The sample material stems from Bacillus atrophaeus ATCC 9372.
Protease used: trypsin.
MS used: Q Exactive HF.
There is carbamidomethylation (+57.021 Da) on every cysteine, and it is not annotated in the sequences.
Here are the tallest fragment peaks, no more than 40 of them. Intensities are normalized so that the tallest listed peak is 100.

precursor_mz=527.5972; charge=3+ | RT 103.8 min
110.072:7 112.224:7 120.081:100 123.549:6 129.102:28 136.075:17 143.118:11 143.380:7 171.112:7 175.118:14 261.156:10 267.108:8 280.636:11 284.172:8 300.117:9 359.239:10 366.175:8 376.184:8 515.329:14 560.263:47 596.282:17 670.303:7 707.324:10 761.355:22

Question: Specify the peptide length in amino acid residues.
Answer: 13 residues long.

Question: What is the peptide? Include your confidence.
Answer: EHVTFFLFPSDNK - 99%

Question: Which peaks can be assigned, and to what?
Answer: imm. F at 120.081; y5 at 560.263; y1-H2O at 129.102; b6 at 761.355; b5-H2O at 596.282; y5 2+ at 280.636; y2 at 261.156; y6 at 707.324; internal PSD at 300.117; y3 at 376.184; b3 at 366.175; b2 at 267.108; imm. H at 110.072

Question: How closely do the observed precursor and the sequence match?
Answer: From the calculated m/z, 527.5963, an error of +1.7 ppm follows.

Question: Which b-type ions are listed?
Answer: b2, b3 and b6.

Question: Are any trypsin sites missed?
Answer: None were missed.